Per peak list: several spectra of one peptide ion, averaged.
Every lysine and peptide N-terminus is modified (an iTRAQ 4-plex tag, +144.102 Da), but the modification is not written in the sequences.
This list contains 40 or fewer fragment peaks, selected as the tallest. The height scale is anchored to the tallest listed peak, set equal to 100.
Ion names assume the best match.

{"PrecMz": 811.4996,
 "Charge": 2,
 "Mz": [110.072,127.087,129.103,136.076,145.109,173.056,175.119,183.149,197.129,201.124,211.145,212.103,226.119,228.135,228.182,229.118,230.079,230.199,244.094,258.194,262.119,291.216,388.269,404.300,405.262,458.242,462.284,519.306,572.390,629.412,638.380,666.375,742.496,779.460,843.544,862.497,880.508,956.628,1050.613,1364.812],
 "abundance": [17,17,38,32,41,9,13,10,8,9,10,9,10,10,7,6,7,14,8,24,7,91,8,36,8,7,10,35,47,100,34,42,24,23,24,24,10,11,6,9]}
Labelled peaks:
intact tag 145.11
internal-GPA 226.12
a1 230.20
b1 258.19
internal-FGG 262.12
y1 291.22
y2 404.30
b2 405.26
b3 462.28
b4 519.31
y4 572.39
y5 629.41
a5 638.38
b5 666.38
y6 742.50
b6 779.46
y7 843.54
b7-H2O 862.50
b7 880.51
y8 956.63
b9 1050.61
y12 1364.81
ID: LFGGFLTIGPALK
Confidence: 0.99
Formula: C74[13C]6H128N16[15N]2O17
Share of listed intensity explained: 74%
Backbone bonds with an ion: 11 of 12
Residues the ladder does not order: P10-A11

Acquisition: The sample material stems from Plasmodium falciparum. Fragmented using HCD.